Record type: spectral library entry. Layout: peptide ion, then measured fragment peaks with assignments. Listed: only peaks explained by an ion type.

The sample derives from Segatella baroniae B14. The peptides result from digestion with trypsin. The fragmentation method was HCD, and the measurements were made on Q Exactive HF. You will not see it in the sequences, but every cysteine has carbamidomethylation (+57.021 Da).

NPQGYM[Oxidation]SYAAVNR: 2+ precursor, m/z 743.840
[136.0755, 9] "imm Y"
[175.1189, 17] "y1"
[184.1079, 15] "a2"
[195.0762, 15] "b2-NH3"
[198.1232, 5] "int. PQ-CO"
[212.1027, 11] "b2"
[226.1183, 22] "int. PQ"
[272.1350, 7] "y2-NH3"
[283.1393, 7] "int. PQG"
[289.1616, 28] "y2"
[322.1509, 20] "b3-H2O"
[323.1341, 33] "b3-NH3"
[340.1612, 28] "b3"
[380.1567, 20] "b4-NH3"
[388.2298, 21] "y3"
[397.1828, 11] "b4"
[459.2669, 35] "y4"
[530.3043, 48] "y5"
[532.2483, 7] "a5"
[543.2184, 8] "b5-NH3"
[560.2474, 6] "b5"
[629.2873, 24] "y11-H2O²⁺"
[638.2925, 5] "y11²⁺"
[654.8190, 20] "y12-CH4SO²⁺"
[677.8120, 5] "y12-H2O²⁺"
[678.3071, 9] "y12-NH3²⁺"
[686.8183, 74] "y12²⁺"
[693.3671, 36] "y6"
[734.8335, 5] "precursor-H2O²⁺"
[735.3297, 6] "precursor-NH3²⁺"
[762.3935, 7] "y7-H2O"
[780.3995, 77] "y7"
[863.4383, 42] "y8-CH4SO"
[927.4352, 35] "y8"
[1026.5004, 25] "y9-CH4SO"
[1083.5210, 100] "y10-CH4SO"
[1090.4967, 20] "y9"
[1147.5199, 87] "y10"
[1211.5791, 18] "y11-CH4SO"
[1258.5581, 6] "y11-NH3"
[1275.5756, 17] "y11"
Posterior probability: 99%

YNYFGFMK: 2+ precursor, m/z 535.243
[84.0813, 6] "imm K-NH3"
[87.0557, 1] "imm N"
[104.0531, 4] "imm M"
[120.0809, 12] "imm F"
[129.1023, 9] "y1-H2O"
[130.0862, 6] "y1-NH3"
[136.0756, 100] "imm Y"
[147.1127, 11] "y1"
[177.1027, 1] "int. FG-CO"
[205.0972, 4] "int. FG"
[250.1183, 7] "a2"
[260.1423, 2] "y2-H2O"
[261.0867, 10] "b2-NH3"
[278.1135, 18] "b2"
[278.1531, 13] "y2"
[283.1434, 3] "int. YF-CO"
[311.1385, 3] "int. YF"
[336.1385, 1] "int. GFM"
[352.1651, 7] "int. FGF"
[368.1597, 6] "int. YFG"
[424.1486, 1] "b3-NH3"
[425.2265, 4] "y3"
[441.1785, 1] "b3"
[482.2450, 18] "y4"
[515.2281, 2] "int. YFGF"
[629.3117, 16] "y5"
[792.3739, 16] "y6"
[889.3901, 5] "y7-NH3"
[906.4169, 7] "y7"
Posterior probability: 99%

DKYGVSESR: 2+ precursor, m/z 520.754
[72.0816, 4] "imm V"
[84.0813, 22] "imm K-NH3"
[136.0764, 6] "imm Y"
[175.1195, 6] "y1"
[226.1187, 33] "b2-H2O"
[244.1299, 16] "b2"
[245.1270, 5] "y2-NH3"
[262.1506, 15] "y2"
[320.1619, 4] "int. YGV"
[379.1982, 4] "a3"
[389.1817, 11] "b3-H2O"
[407.1930, 13] "b3"
[446.2004, 10] "b4-H2O"
[463.2404, 7] "y8²⁺"
[478.2241, 15] "y4"
[577.2939, 9] "y5"
[634.3151, 72] "y6"
[797.3785, 100] "y7"
Posterior probability: 99%

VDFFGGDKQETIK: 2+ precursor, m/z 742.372
[120.0808, 100] "imm F"
[129.1022, 15] "y1-H2O"
[130.0861, 15] "y1-NH3"
[147.1126, 26] "y1"
[187.1074, 9] "a2"
[215.1023, 30] "b2"
[235.1073, 7] "int. DF-CO"
[260.1963, 10] "y2"
[263.1021, 7] "int. DF"
[267.1486, 17] "int. FF-CO"
[295.1436, 6] "int. FF"
[334.1765, 3] "a3"
[361.2434, 9] "y3"
[362.1702, 33] "b3"
[377.1442, 3] "int. FGGD"
[410.1683, 2] "int. DFF"
[467.1922, 2] "int. DFFG"
[488.2584, 18] "y9²⁺"
[490.2860, 6] "y4"
[561.7921, 36] "y10²⁺"
[600.3358, 4] "y5-H2O"
[601.3203, 3] "y5-NH3"
[618.3438, 7] "y5"
[626.3224, 3] "y11-H2O²⁺"
[635.3262, 45] "y11²⁺"
[683.8341, 2] "y12-H2O²⁺"
[692.8395, 23] "y12²⁺"
[733.3685, 6] "precursor-H2O²⁺"
[746.4399, 12] "y6"
[861.4663, 4] "y7"
[918.4876, 13] "y8"
[957.4987, 5] "y9-H2O"
[975.5089, 61] "y9"
[994.4666, 3] "b9"
[1122.5773, 25] "y10"
[1206.5405, 4] "b11-H2O"
[1224.5486, 4] "b11"
[1269.6439, 6] "y11"
[1384.6749, 3] "y12"
Posterior probability: 99%

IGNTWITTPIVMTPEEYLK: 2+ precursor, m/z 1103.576
[159.0915, 7] "imm W"
[211.1441, 3] "int. PI"
[273.1180, 4] "int. GNT"
[288.1339, 6] "int. TW"
[356.1476, 4] "int. PEE"
[368.1914, 4] "b4-H2O"
[383.2066, 4] "int. TWI-H2O"
[386.2038, 6] "b4"
[401.2166, 3] "int. TWI"
[423.2606, 4] "y3"
[459.1952, 4] "int. GNTW"
[519.2075, 5] "int. PEEY"
[542.2999, 5] "int. PIVMT"
[544.2851, 10] "a5"
[552.2968, 4] "y4"
[554.2695, 12] "b5-H2O"
[555.2593, 8] "b5-NH3"
[572.2846, 13] "b5"
[667.3522, 4] "b6-H2O"
[668.3415, 10] "b6-NH3"
[685.3688, 5] "b6"
[768.4024, 3] "b7-H2O"
[778.3976, 51] "y6"
[869.4431, 7] "b8-H2O"
[879.4431, 15] "y7"
[1010.4831, 22] "y8"
[1109.5576, 14] "y9"
[1301.6781, 5] "y11-H2O"
[1319.6913, 100] "y11"
[1420.7533, 24] "y12"
[1503.7644, 6] "y13-H2O"
[1521.7832, 61] "y13"
[1634.8644, 32] "y14"
[1820.9413, 8] "y15"
Posterior probability: 99%

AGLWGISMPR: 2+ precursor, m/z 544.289
[86.0969, 61] "imm L/I"
[101.0712, 1] "a2"
[129.0660, 2] "b2"
[143.1176, 2] "int. GL-CO"
[159.0916, 67] "imm W"
[171.1127, 1] "int. GL"
[175.1188, 5] "y1"
[240.1333, 1] "int. GIS-H2O"
[242.1498, 9] "b3"
[244.1079, 6] "int. WG"
[255.1449, 13] "y2-NH3"
[258.1468, 2] "int. GIS"
[272.1724, 16] "y2"
[300.1701, 5] "int. LW"
[357.1917, 4] "int. GLW"
[386.1867, 1] "y3-NH3"
[400.2348, 5] "a4"
[403.2119, 7] "y3"
[414.2135, 2] "int. GLWG"
[415.2046, 20] "y7-NH3²⁺"
[423.7184, 2] "y7²⁺"
[428.2291, 9] "b4"
[457.2555, 3] "a5"
[485.2497, 6] "b5"
[490.2437, 39] "y4"
[535.2877, 1] "precursor-H2O²⁺"
[603.3281, 19] "y5"
[660.3490, 100] "y6"
[829.3974, 2] "y7-NH3"
[846.4281, 40] "y7"
Posterior probability: 99%